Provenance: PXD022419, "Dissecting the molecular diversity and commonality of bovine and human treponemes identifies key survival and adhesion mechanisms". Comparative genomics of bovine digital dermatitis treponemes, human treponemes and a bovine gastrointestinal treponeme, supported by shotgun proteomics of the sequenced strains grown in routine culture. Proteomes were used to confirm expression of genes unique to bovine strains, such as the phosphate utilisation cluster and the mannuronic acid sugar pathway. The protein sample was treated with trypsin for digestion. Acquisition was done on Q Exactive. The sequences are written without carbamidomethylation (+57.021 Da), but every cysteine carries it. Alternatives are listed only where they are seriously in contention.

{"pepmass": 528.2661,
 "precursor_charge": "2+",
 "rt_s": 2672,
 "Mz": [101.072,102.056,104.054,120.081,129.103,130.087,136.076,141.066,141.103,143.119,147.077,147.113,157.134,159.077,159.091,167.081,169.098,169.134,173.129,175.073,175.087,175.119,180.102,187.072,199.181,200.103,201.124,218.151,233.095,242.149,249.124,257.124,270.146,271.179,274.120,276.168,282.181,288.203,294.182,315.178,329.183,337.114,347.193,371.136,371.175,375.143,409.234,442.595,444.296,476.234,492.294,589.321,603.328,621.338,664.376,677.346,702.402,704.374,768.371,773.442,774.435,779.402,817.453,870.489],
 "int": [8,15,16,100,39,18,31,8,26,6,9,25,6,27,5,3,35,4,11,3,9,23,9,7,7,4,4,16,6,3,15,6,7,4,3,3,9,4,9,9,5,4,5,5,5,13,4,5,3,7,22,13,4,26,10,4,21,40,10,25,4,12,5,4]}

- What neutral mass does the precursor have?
  The calculation (m/z − 1.00728) × 2 returns 1054.518 Da.

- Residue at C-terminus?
  R (arginine).

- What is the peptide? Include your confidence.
  SSIM[+15.9949]EFGLR
Confidence: confident
Not ruled out: none found

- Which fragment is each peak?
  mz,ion
102.056,imm(E)
104.054,imm(M)
120.081,imm(F)
147.077,a_2
175.073,b_2
175.119,y_1
270.146,b_3-H2O
271.179,y_2-NH3
288.203,y_2
476.234,y_8-NH3 2+
492.294,y_4
603.328,y_5-H2O
621.338,y_5
704.374,y_6-CH4SO
768.371,y_6
817.453,y_7-CH4SO
Likely co-fragmented peptide: DAPALLEEAK, charge 2, m/z 528.79; its peaks: y_1 147.113, b_2 187.072, y_2 218.151, y_3 347.193, y_5 589.321, y_6 702.402, y_7 773.442, y_8 870.489